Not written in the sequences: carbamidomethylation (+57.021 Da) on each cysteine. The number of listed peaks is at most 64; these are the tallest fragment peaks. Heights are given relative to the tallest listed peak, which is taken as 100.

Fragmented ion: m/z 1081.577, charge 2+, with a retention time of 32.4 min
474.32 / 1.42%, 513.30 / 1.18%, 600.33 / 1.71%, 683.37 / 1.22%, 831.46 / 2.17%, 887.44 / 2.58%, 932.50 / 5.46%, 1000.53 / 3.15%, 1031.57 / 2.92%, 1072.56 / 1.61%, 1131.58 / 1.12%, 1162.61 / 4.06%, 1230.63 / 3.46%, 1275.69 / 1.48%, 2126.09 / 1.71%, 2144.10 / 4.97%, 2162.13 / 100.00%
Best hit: ILQSASTGEIMVTNDGATILK
Estimated probability: 90%
Cleavages seen: 8 of 20 | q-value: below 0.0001 | Protein match: T-complex protein 1 subunit beta (PDIGIT_LOCUS14949, A0A9W4XRN8)
Identified fragments:
474.32  y4
513.30  b5
600.33  b6
683.37  b7-H2O
831.46  y8
887.44  b9
932.50  y9
1000.53  b10
1031.57  y10
1072.56  p-H2O++
1131.58  b11
1162.61  y11
1230.63  b12
1275.69  y12
2162.13  p

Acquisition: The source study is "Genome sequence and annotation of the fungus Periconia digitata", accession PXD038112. Derived from Periconia digitata. Sample details: strain: Y3 (CNCM I-4278); material: mycelium. The enzyme used for digestion was trypsin. Acquisition instrument: timsTOF Pro.